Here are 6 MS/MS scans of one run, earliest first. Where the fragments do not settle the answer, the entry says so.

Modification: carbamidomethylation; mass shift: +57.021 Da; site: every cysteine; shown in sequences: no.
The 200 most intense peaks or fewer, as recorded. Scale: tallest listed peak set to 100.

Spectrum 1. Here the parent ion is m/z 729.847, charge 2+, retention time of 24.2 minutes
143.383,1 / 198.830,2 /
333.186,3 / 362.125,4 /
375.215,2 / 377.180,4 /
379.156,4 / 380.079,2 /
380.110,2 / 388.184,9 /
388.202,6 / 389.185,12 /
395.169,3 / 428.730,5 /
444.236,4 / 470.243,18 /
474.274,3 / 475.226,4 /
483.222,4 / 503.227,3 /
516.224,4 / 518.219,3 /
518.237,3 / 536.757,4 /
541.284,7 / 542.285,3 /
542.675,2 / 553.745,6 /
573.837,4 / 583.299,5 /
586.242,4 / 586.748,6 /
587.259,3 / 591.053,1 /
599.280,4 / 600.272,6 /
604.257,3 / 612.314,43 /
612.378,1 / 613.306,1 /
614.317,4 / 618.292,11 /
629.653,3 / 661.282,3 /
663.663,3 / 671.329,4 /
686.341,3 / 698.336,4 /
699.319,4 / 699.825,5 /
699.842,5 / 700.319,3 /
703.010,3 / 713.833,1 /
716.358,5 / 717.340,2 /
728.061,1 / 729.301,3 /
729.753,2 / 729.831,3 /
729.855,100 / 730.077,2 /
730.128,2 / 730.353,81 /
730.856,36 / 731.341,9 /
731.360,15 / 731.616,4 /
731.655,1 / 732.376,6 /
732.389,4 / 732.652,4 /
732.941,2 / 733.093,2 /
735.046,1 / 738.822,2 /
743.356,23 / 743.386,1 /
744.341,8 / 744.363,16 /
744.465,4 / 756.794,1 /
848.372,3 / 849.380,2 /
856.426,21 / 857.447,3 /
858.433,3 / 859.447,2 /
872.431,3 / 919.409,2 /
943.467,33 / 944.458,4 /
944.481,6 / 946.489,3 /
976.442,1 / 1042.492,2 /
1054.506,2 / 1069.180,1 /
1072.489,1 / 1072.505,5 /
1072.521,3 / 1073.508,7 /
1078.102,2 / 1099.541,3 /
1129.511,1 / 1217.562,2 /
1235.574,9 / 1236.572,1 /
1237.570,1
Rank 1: not identified

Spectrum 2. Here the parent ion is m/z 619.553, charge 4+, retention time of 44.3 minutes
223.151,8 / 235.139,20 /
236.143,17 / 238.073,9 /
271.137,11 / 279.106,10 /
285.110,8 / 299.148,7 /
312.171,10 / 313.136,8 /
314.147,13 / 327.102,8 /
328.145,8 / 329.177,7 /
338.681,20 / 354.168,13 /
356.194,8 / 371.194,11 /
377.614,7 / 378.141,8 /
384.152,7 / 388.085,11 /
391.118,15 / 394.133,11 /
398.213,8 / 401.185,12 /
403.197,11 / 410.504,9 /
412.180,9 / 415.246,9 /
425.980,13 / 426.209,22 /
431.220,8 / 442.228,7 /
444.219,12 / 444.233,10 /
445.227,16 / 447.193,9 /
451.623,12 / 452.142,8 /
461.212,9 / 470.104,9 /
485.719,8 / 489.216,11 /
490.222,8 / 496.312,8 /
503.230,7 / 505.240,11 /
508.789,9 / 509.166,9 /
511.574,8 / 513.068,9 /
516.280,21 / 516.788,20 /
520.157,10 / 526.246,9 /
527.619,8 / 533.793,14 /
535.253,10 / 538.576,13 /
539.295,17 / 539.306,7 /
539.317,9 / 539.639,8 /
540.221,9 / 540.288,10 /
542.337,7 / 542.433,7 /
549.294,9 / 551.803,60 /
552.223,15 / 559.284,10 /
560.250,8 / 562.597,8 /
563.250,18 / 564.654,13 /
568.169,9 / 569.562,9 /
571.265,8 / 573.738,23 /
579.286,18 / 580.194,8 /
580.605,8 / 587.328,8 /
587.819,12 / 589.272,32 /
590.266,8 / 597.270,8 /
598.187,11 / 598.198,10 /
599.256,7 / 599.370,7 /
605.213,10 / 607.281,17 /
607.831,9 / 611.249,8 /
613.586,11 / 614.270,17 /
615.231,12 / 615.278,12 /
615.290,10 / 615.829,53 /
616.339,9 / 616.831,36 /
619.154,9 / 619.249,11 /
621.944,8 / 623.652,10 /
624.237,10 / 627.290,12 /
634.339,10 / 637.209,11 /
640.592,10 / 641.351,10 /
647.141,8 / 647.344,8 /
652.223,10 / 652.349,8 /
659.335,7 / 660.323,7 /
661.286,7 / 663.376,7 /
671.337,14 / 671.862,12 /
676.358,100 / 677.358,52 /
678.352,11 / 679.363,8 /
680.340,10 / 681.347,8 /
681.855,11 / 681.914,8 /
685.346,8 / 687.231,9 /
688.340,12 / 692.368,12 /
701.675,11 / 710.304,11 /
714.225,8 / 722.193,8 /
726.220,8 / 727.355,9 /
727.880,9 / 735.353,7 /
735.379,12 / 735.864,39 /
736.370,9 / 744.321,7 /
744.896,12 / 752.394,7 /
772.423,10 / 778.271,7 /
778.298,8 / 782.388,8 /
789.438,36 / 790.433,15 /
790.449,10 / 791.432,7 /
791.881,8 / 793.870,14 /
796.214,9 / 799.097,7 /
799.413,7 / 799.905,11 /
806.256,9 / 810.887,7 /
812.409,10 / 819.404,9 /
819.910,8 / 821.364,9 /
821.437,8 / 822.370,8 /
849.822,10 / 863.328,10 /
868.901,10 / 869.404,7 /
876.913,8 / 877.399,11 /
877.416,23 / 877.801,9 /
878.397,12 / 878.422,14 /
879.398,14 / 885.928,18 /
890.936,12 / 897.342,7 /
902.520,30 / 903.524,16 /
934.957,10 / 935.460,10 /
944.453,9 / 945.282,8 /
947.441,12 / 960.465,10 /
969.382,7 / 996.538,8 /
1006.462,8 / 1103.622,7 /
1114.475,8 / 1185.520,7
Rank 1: YVGTWVNGQQ[Ammonia-loss]EGAAELIHLNHR
Probability: 35%
Ion assignments:
235.139	a2
271.137	internal VNG
312.171	y2
338.681	y5^2
403.197	b4-18
426.209	y3
444.219	internal VGTW
516.280	y8^2
539.295	y4
551.803	y9^2
579.286	a5
587.328	y10^2
589.272	b5-18
607.281	b5
615.290	parent-17^4
615.829	y11^2
623.652	y17^3
659.335	y5-17
671.337	y12-18^2
676.358	y5
677.358	y5+i
680.340	y12^2
688.340	b6-18
727.355	y13-17^2
735.864	y13^2
736.370	y13^2+i
772.423	y6-17
789.438	y6
799.905	y14^2
819.404	y15-18^2
819.910	y15-18^2+i
876.913	y16-17^2
877.416	b8
878.422	b8+i
902.520	y7
903.524	y7+i
934.957	y17^2
935.460	y17^2+i

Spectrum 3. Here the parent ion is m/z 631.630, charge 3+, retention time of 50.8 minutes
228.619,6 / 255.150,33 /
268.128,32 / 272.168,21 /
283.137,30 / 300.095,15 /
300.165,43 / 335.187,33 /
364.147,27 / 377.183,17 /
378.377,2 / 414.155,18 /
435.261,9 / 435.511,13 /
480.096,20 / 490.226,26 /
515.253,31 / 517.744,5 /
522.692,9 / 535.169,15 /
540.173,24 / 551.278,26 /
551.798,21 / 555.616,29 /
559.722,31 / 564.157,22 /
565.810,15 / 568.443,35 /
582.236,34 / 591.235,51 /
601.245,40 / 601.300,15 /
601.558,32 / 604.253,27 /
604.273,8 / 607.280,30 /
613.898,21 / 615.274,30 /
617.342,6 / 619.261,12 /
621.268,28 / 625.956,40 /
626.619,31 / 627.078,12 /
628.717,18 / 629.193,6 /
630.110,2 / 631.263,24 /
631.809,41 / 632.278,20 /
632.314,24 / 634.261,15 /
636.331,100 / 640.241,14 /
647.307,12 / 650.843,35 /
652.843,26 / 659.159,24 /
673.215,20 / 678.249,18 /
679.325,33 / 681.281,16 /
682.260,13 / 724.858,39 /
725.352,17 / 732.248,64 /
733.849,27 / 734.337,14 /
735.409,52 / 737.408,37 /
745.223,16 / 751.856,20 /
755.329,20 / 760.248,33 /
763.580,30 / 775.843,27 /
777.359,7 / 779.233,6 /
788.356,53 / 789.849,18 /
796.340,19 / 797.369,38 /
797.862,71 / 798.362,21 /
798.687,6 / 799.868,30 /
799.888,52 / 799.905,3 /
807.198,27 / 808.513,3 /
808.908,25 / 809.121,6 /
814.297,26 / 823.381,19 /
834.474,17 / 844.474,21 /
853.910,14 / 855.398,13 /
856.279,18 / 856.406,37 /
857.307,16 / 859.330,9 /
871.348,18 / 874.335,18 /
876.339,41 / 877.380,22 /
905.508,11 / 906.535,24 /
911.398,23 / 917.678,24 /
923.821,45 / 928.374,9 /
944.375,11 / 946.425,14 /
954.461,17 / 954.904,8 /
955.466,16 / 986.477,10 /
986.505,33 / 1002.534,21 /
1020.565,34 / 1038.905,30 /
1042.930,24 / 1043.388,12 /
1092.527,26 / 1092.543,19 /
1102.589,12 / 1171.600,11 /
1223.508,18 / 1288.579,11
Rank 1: WLSDECT[Dehydrated]NAVVNFLSR
Probability: 30%
Ion assignments:
300.165	b2
551.798	y10^2
625.956	parent-17^3
636.331	y5
735.409	y6
788.356	y14-18^2
797.369	y14^2
834.474	y7
853.910	y15^2
874.335	b7
905.508	y8
1002.534	y9-17
1102.589	y10

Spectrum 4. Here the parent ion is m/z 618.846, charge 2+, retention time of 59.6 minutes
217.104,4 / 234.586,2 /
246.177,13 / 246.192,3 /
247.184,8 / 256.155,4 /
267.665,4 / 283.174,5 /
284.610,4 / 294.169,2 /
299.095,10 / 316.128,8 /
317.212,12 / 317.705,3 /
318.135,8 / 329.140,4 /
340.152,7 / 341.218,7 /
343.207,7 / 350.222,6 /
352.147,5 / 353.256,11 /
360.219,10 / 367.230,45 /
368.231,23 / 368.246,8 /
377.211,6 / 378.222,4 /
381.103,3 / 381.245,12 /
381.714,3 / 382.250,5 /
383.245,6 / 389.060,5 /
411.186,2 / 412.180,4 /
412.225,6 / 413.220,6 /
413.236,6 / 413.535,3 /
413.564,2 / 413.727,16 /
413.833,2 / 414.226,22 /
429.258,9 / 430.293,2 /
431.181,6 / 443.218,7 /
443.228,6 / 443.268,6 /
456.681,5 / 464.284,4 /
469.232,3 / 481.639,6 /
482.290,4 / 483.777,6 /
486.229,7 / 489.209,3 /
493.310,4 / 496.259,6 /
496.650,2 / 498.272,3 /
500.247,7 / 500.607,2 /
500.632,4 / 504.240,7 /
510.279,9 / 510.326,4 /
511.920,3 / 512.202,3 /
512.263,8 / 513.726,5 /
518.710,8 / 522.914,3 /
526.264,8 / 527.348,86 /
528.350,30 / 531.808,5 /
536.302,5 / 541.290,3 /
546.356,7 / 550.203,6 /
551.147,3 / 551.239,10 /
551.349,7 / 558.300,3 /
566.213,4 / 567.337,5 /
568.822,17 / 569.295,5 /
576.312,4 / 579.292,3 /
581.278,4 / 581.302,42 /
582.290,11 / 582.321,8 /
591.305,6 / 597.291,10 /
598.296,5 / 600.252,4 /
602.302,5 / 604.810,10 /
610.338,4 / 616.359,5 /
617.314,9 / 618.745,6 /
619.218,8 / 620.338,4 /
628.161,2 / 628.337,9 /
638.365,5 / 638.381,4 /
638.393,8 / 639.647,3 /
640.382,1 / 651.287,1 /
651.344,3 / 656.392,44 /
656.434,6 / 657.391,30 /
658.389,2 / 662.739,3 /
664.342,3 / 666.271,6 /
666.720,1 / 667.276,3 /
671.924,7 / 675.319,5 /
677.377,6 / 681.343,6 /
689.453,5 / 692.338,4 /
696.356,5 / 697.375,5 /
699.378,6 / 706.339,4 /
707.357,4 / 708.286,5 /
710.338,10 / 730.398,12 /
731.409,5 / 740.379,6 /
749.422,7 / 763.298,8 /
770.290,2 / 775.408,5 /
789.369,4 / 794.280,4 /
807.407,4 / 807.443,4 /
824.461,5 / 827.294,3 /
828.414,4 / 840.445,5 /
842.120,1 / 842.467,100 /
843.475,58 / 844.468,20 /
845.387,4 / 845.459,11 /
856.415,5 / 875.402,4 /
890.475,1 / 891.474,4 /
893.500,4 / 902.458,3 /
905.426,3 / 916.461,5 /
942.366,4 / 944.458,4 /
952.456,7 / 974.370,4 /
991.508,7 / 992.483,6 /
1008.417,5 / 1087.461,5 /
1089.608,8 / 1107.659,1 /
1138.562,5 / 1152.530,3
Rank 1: [Glu->pyro-Glu]-ELGIWEPLAVK
Probability: 35%
Ion assignments:
246.177	y2
317.212	y3
377.211	b4-18
381.245	internal PLAV
382.250	internal PLAV+i
413.220	y7-17^2
430.293	y4
486.229	internal GIWE
498.272	y9-17^2
510.326	y5-17
527.348	y5
528.350	y5+i
581.302	b5
610.338	parent-17^2
638.381	y6-18
656.392	y6
657.391	y6+i
658.389	y6+2i
692.338	b6-18
710.338	b6
789.369	b7-18
807.407	b7
824.461	y7-18
842.467	y7
843.475	y7+i
902.458	b8-18
991.508	b9
1107.659	y10-18

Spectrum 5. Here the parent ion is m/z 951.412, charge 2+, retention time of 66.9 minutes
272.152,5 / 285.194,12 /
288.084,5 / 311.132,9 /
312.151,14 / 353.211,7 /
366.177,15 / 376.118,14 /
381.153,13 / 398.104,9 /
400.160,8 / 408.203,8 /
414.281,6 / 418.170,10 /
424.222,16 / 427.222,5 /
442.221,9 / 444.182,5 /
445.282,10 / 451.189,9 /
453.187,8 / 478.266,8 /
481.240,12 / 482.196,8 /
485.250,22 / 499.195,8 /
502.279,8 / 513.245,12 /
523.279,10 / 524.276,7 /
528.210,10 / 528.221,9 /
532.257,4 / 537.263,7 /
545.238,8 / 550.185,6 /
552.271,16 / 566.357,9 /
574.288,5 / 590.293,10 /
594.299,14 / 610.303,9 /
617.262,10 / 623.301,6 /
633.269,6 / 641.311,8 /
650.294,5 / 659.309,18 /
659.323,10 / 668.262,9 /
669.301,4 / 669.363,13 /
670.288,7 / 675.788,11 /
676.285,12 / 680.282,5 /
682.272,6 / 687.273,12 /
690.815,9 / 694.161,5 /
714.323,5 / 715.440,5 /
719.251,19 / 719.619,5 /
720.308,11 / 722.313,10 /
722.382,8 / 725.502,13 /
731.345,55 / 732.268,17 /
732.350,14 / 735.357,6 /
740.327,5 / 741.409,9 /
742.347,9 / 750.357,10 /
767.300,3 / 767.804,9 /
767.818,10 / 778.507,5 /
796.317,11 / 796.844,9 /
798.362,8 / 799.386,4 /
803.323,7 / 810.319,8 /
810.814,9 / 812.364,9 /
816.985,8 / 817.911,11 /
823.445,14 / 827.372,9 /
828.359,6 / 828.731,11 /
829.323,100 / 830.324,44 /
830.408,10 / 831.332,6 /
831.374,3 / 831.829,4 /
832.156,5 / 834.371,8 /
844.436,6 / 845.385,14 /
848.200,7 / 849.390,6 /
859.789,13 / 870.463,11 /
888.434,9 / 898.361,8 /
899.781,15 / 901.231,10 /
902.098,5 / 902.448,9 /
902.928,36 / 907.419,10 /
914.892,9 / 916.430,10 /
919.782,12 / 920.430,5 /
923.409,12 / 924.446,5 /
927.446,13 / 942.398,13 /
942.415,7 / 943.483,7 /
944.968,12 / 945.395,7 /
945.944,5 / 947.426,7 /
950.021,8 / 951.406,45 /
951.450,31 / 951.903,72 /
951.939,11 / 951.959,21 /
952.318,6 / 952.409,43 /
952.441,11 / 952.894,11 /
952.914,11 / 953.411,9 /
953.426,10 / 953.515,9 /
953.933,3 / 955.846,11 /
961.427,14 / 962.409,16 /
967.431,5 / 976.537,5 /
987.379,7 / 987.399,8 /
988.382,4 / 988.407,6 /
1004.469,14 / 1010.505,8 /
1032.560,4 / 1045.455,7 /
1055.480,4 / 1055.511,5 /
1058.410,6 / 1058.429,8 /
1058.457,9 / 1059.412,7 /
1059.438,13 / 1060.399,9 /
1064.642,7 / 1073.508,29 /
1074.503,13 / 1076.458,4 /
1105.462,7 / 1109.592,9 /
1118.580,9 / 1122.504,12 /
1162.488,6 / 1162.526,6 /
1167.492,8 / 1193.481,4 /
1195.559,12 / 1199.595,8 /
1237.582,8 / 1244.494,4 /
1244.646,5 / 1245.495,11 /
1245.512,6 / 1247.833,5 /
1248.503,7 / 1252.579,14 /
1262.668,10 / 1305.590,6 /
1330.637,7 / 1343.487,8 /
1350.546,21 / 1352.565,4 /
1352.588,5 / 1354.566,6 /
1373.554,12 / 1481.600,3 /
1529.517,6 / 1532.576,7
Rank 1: YFLQGMGYIPSAS[Phospho]MTR
Probability: 50%
Other contenders: YFLQGMGYIPS[Phospho]ASMTR - 25%; YFLQGMGYIPSASMT[Phospho]R - 10%
Ion assignments for the leading candidate:
311.132	b2
424.222	b3
552.271	b4
675.788	y12^2
676.285	y12^2+i
690.815	y13-98^2
722.313	b6-18
731.345	y7-98
732.268	y6
732.350	y7-98+i
740.327	b6
829.323	y7
830.324	y7+i
831.332	y7+2i
844.436	y8-98
942.398	y8
942.415	parent-18^2
1055.480	b9-18
1073.508	b9
1074.503	b9+i
1105.462	y9
1162.488	y10
1195.559	y11-98
1252.579	y12-98
1350.546	y12

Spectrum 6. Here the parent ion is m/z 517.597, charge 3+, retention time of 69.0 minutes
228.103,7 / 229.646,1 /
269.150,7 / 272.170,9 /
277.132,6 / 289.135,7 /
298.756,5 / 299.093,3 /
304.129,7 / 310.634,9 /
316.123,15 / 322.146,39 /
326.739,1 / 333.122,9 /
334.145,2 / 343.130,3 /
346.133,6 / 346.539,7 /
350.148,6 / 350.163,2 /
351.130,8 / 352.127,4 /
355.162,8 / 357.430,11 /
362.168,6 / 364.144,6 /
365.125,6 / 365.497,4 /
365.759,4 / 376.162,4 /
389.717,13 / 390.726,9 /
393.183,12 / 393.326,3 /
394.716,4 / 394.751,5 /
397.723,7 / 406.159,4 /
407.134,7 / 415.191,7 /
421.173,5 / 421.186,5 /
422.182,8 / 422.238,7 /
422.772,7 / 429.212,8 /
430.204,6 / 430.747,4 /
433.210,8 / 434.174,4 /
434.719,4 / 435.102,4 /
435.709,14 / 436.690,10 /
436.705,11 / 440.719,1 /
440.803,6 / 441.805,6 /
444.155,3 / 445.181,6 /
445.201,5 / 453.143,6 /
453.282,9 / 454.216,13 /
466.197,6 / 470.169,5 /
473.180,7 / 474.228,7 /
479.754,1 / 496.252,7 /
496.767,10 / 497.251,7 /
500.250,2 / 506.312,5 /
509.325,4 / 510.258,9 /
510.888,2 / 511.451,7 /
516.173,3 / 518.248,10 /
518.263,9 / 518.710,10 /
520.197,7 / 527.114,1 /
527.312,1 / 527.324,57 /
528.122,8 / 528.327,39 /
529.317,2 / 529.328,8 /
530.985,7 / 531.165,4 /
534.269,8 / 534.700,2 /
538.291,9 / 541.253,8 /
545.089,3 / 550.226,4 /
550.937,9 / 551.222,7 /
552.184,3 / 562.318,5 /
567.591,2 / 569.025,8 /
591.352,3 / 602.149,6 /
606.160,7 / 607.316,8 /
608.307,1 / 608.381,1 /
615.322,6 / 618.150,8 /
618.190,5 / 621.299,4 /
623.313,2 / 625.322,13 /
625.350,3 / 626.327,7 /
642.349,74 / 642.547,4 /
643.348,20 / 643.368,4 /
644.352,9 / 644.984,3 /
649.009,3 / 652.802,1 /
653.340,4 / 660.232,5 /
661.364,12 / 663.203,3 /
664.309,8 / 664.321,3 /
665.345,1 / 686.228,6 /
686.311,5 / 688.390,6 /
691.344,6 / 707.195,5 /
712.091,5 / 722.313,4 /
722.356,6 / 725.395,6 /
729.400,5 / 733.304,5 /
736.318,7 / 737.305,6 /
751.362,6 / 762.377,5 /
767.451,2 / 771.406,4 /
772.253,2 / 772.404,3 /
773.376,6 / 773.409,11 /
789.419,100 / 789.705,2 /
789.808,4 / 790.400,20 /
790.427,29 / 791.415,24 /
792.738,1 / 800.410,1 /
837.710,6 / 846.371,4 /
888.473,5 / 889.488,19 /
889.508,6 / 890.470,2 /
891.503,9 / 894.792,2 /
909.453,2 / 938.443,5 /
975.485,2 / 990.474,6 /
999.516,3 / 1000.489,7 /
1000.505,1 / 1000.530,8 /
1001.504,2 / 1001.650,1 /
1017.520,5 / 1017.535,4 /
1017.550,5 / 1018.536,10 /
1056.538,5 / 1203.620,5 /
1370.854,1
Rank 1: IAYWEVFDGT[Dehydrated]VIR
Probability: 35%
Ion assignments:
362.168	internal VFD
415.191	internal WEV
421.186	internal AYW
453.282	y4-17
509.325	y5-18
527.324	y5
528.327	y5+i
529.328	y5+2i
534.269	b4
550.226	internal AYWE
625.322	y6-17
626.327	y6-17+i
642.349	y6
643.348	y6+i
644.352	y6+2i
762.377	b6
771.406	y7-18
772.404	y7-18+i
789.419	y7
888.473	y8
909.453	b7
999.516	y9-18
1000.505	y9-17
1017.520	y9
1203.620	y10

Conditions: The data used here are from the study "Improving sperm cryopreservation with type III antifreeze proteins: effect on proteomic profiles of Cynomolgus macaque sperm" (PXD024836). Sample details: organism: Macaca fascicularis; material: sperm. The sample was digested using trypsin. The data come from timsTOF Pro.